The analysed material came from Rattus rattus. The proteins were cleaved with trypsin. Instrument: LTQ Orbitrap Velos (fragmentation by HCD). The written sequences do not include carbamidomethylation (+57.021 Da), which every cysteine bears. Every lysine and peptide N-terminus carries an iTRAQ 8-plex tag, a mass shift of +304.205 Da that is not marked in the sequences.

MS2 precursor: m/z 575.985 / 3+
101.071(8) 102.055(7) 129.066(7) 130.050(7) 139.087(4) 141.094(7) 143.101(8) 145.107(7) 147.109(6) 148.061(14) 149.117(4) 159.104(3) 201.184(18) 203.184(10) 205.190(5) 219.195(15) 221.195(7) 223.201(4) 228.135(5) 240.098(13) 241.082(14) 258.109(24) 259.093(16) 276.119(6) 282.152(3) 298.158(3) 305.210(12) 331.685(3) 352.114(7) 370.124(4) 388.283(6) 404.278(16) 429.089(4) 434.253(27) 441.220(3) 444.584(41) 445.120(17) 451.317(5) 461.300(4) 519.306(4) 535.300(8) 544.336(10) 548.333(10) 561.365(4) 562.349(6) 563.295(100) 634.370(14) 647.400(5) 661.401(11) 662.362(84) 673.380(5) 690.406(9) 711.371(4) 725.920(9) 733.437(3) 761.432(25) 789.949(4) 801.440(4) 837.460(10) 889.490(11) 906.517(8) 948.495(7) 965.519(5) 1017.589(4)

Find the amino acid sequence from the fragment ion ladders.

The precursor's neutral mass is 1724.933 Da, given m/z 575.985 and charge 3+.

y ladder, read from the C-terminal end, beginning with water plus a proton (19.018):
y1 148.061: +129.043 = E
y2 276.119: +128.058 = Q
y4 837.460: +561.341 = a mass that would fit E + K(+304.21)
y5 965.519: +128.059 = Q
Going from the last y ion to the whole peptide (MH+): 760.42 = an open gap

With a proton (1.007) as the starting point, the b ladder from the N-terminus reads:
b1 434.253: +433.246 = E with the terminal +304.21
b2 563.295: +129.042 = E
b3 662.362: +99.067 = V
b4 761.432: +99.070 = V
b5 889.490: +128.058 = Q

Reading, N- to C-terminus: EEVVQ{561.341}QE (unresolved stretches are given as masses).

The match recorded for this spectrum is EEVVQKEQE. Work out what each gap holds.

561.341: K[iTRAQ8plex]E, 561.343 by calculation
Whole peptide: calculated 1724.941 Da, measured 1724.933.

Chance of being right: 99%
Peaks accounted for:
563.30 → b2
662.36 → b3
434.25 → b1
761.43 → b4
258.11 → y2-18
259.09 → y2-17
148.06 → y1
634.37 → a3
305.21 → whole tag
661.40 → b6^2
889.49 → b5
544.34 → internal KE-18
837.46 → y4
725.92 → b7^2
690.41 → internal QKE
535.30 → a2
101.07 → Imm-Q
948.50 → y5-17
102.06 → Imm-E
130.05 → y1-18
276.12 → y2
562.35 → internal KE
228.14 → internal VQ
965.52 → y5
789.95 → b8^2
561.37 → internal QK
733.44 → a4